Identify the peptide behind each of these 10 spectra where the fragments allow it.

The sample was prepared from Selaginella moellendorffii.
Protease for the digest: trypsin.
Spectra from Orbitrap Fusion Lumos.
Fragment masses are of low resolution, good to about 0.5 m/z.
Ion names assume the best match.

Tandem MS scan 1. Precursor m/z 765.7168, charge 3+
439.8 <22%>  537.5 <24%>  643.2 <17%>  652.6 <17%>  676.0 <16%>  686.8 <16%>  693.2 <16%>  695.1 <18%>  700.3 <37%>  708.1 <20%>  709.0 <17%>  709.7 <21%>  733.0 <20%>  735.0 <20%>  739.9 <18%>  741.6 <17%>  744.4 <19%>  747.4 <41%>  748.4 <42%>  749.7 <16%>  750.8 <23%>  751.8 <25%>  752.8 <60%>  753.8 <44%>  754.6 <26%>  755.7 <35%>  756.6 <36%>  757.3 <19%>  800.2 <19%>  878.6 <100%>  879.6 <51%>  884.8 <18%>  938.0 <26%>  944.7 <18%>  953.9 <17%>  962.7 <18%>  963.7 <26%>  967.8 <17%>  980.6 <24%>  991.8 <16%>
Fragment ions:
y7++ 439.8
b11++ or y11-H2O++ 652.6
y12++ 735.0
b13-H2O++ 748.4
b13++ 757.3
y7 878.6
y16++ 962.7
First choice: LKENLDIFGWSIPDEDFQK with an M+1 precursor
Match confidence: toss-up, 55%
Other candidates: none found

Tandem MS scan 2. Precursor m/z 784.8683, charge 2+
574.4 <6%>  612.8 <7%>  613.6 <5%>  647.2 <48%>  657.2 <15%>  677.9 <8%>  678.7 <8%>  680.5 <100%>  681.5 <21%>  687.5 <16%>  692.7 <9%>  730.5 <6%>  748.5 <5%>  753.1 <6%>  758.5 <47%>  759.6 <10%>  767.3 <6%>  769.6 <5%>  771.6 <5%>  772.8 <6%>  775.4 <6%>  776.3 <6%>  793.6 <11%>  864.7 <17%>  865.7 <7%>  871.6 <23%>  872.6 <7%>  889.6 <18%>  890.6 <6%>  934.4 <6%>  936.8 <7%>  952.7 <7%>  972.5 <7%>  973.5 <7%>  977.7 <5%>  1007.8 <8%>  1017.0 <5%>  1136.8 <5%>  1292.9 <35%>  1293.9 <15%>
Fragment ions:
b4-H2O 574.4
y11++ 647.2
y6 680.5
y6 iso1 681.5
b5-H2O 687.5
b6-H2O 758.5
b6-H2O iso1 759.6
y7 793.6
y8 864.7
y8 iso1 865.7
b7-H2O 871.6
b7-H2O iso1 872.6
b7 889.6
b7 iso1 890.6
y9 977.7
y11 1292.9
y11 iso1 1293.9
First choice: EM[Oxidation]PW[Dioxidation]LAIPFSDSK
Match confidence: toss-up, 40%
Other candidates: none found

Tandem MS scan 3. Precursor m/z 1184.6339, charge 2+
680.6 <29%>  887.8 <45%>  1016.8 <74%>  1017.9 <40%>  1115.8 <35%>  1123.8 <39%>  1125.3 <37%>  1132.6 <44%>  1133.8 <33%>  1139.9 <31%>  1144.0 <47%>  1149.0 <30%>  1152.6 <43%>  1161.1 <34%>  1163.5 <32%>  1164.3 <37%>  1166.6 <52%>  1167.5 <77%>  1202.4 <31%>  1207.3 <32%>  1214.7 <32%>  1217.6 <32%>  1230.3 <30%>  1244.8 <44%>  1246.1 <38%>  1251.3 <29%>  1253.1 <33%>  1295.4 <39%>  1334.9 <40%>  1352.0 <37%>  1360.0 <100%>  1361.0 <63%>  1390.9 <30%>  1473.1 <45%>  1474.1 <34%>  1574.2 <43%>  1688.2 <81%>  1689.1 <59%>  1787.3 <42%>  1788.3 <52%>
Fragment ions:
b6 680.6
y8 887.8
y9 1016.8
y9 iso1 1017.9
y10 1115.8
b10 1123.8
y20++ 1149.0
y11 1244.8
b11 1253.1
b12 1352.0
y12 1360.0
y12 iso1 1361.0
y13 1473.1
y13 iso1 1474.1
y14 1574.2
y15 1688.2
y15 iso1 1689.1
y16 1787.3
y16 iso1 1788.3
First choice: APWLLVNTLDEVEEQTLGALR with an M+1 precursor
Match confidence: near certain, 99%
Other candidates: none found
Species: Selaginella moellendorffii

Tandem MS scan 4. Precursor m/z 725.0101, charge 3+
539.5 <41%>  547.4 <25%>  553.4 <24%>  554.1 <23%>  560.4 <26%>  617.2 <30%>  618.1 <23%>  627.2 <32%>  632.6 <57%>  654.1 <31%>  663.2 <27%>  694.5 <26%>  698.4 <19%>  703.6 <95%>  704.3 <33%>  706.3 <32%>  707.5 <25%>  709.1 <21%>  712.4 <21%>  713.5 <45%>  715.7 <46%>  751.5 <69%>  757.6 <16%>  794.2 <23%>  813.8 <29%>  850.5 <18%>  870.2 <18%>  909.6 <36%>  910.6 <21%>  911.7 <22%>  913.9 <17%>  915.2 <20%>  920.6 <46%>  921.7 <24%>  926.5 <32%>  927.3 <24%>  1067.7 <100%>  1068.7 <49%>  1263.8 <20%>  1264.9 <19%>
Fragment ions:
b5 547.4
b10++ 553.4
b11++ 627.2
y10++ 632.6
y6 757.6
y13++ 813.8
b8 909.6
b8 iso1 910.6
y7 920.6
y7 iso1 921.7
y8 1067.7
y8 iso1 1068.7
y10 1263.8
y10 iso1 1264.9
First choice: KDVGFSQM[Oxidation]PVFYDGQFYK with an M+1 precursor
Match confidence: likely, 80%
Other candidates: none found

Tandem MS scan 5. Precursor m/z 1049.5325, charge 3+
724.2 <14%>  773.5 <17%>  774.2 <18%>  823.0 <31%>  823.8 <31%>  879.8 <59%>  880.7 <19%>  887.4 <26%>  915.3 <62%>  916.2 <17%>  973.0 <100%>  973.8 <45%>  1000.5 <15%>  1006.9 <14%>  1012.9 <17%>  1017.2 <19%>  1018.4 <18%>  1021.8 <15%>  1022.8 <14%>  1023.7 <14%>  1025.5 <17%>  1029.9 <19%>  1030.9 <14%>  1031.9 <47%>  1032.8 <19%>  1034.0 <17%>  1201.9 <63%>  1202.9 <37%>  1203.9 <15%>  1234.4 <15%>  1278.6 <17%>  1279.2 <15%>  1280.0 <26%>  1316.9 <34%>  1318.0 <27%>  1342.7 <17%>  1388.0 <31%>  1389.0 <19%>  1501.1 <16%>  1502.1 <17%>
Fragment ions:
b14++ 774.2
b15++ 823.8
b18++ 973.0
b19-H2O++ or y19-H2O++ 1012.9
y19++ or b19++ 1021.8
y11 1201.9
y11 iso1 1202.9
y12 1316.9
y12 iso1 1318.0
y13 1388.0
y13 iso1 1389.0
First choice: RQNVHTN[Deamidated]GPVLDDVVLADPEISEAIADEK with an M+1 precursor
Match confidence: likely, 70%
Other candidates: RQN[Deamidated]VHTNGPVLDDVVLADPEISEAIADEK with an M+1 precursor (long shot, 15%); RQNVHTNGPVLDDVVLADPEISEAIADEK with an M+2 precursor (long shot, 5%)
A deamidated peptide is hard to tell from a heavier isotope of the unmodified one.

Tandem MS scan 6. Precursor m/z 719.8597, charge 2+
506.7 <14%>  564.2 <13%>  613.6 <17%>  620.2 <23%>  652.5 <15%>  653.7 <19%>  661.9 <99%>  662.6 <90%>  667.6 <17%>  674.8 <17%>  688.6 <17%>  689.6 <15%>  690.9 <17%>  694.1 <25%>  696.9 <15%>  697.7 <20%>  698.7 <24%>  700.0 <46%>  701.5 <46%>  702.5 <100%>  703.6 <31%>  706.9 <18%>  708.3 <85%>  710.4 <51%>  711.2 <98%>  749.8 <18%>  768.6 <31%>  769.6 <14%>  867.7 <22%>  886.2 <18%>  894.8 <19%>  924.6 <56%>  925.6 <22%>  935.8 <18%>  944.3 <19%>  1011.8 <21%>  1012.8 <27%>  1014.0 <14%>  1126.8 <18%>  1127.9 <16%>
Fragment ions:
y10++ 506.7
y11++ 564.2
y12++ 613.6
b7-H2O 652.5
y6 697.7
p-H2O++ 710.4
y7 768.6
y7 iso1 769.6
y8 867.7
y10 1011.8
y11 1126.8
y11 iso1 1127.9
First choice: DPVDGSVASHQGIR with an M+1 precursor
Match confidence: near certain, 99%
Other candidates: none found

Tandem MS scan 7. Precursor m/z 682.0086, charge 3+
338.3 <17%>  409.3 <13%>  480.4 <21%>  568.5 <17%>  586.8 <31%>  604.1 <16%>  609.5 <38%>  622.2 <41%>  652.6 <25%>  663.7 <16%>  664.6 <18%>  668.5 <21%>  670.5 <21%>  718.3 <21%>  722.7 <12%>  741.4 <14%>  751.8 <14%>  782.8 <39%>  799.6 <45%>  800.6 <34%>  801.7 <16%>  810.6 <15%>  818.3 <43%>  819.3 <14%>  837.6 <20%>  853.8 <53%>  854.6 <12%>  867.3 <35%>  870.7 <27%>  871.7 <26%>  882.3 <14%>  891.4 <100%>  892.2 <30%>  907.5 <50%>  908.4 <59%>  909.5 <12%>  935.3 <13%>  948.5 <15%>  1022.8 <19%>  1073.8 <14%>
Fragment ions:
y2 338.3
y3 409.3
y4 480.4
b10++ 568.5
b11++ 604.1
y5 609.5
b12-H2O++ 652.6
b13++ 718.3
y6 722.7
b14++ 782.8
b15++ 818.3
y7 837.6
b16++ 853.8
y16-H2O++ 882.3
y16++ 891.4
y8 908.4
y8 iso1 909.5
b17++ 935.3
First choice: YVPETLM[Oxidation]TALADLEAAYR with an M+1 precursor
Match confidence: near certain, 99%
Other candidates: none found

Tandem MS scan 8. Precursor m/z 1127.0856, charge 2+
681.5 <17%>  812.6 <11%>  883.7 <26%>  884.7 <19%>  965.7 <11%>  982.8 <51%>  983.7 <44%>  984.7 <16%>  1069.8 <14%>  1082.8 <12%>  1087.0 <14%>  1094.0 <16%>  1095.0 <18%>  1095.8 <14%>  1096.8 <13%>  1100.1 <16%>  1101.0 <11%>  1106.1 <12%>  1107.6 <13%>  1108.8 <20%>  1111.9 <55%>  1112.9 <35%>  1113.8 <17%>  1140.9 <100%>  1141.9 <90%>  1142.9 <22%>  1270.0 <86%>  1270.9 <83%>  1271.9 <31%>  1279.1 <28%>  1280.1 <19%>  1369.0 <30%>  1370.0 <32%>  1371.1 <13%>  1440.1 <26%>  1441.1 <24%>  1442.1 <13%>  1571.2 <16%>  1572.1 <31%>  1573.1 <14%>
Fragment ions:
b6 681.5
b7 812.6
b8 883.7
b8 iso1 884.7
b9-NH3 965.7
b9 982.8
b10 1111.9
b10 iso1 1112.9
y12 1140.9
y12 iso1 1141.9
y13 1270.0
y13 iso1 1270.9
y14 1369.0
y15 1440.1
y15 iso1 1441.1
y16 1571.2
First choice: NPEIQVMAVEPAESPVLSGGVK with an M+2 precursor
Match confidence: likely, 75%
Other candidates: none found

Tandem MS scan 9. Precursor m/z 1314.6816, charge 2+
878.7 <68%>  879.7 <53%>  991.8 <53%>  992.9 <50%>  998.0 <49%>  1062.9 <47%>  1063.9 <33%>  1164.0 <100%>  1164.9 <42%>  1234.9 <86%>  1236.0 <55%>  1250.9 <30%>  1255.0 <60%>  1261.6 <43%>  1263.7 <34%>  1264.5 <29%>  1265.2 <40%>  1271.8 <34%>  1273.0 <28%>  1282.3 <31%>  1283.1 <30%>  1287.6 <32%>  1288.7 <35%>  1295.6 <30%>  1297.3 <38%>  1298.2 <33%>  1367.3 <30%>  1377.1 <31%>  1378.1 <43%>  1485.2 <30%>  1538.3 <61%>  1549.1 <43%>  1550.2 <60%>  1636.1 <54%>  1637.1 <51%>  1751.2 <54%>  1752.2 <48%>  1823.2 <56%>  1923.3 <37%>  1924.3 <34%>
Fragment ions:
y8 878.7
y9 or b10 991.8
y10 1062.9
y10 iso1 1063.9
y11 1164.0
y11 iso1 1164.9
y12 1234.9
y12 iso1 1236.0
b13 1250.9
y14 1377.1
y16 1549.1
y17 1636.1
y17 iso1 1637.1
y18 1751.2
y18 iso1 1752.2
y20 1923.3
y20 iso1 1924.3
First choice: LVGALSYTADSGDAAATAITTTDLVTK with an M+2 precursor
Match confidence: very likely, 90%
Other candidates: none found

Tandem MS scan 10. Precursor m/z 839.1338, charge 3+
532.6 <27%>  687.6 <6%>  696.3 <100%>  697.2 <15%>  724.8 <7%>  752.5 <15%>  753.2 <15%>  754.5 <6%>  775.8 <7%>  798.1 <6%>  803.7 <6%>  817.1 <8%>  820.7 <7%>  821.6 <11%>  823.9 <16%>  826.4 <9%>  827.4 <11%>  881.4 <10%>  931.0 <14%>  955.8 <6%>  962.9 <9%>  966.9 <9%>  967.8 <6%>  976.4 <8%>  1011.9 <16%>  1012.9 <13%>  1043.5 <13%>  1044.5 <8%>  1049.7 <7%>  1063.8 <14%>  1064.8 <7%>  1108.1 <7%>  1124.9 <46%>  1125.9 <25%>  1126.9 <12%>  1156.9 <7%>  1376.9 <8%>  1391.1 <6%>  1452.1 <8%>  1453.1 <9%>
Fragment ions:
y10++ 532.6
y13++ 696.3
y14++ 752.5
b9 754.5
b18++ 823.9
y17++ 881.4
y18++ 931.0
y9 966.9
y9 iso1 967.8
b12 1011.9
y10 1063.8
y10 iso1 1064.8
b13 1124.9
b13 iso1 1125.9
y13 1391.1
b16 1452.1
First choice: SGGLLGGIVSGLLPDDPPELNPVLGK with an M+1 precursor
Match confidence: likely, 70%
Other candidates: SGGLLGGIVSGLLPDDPPELN[Deamidated]PVLGK (long shot, 20%)
A deamidated peptide is hard to tell from a heavier isotope of the unmodified one.